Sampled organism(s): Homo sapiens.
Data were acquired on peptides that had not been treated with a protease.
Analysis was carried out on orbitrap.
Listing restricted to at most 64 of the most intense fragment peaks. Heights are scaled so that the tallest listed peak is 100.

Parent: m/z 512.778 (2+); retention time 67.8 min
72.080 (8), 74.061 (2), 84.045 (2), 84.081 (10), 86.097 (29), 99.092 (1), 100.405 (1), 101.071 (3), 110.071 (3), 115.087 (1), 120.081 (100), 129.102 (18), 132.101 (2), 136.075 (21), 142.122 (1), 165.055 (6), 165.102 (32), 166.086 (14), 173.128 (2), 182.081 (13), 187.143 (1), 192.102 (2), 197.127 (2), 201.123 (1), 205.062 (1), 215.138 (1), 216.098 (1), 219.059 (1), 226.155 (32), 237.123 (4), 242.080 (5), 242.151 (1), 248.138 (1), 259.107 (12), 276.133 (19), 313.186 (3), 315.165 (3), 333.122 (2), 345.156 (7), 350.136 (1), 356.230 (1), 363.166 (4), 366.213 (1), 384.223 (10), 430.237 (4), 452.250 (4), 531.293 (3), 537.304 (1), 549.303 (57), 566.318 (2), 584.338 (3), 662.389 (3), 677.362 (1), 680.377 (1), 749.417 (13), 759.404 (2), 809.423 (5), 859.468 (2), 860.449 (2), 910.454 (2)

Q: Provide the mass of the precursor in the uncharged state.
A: In daltons, 1023.541, from (m/z − 1.00728) × 2.

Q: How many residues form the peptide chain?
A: Residue count: 9.

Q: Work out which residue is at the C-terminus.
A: That is phenylalanine (F).

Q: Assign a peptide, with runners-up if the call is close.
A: FQSLPKSAF - very strong, 99%

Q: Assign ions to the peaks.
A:
84.045 imm(Q-NH3)
84.081 imm(K-NH3)
86.097 imm(L/I)
101.071 imm(Q)
120.081 imm(F)
166.086 y1
173.128 int(SL-CO)
201.123 int(SL)
216.098 int(QS)
226.155 int(PK)
237.123 y2
248.138 a2
259.107 b2-NH3
276.133 b2
313.186 int(PKS)
345.156 b3-H2O
363.166 b3
384.223 int(PKSA)
430.237 b8²⁺
452.250 y4
531.293 y5-H2O
549.303 y5
662.389 y6
749.417 y7
859.468 b8
860.449 y8-NH3

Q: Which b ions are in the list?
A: b2, b3 and b8.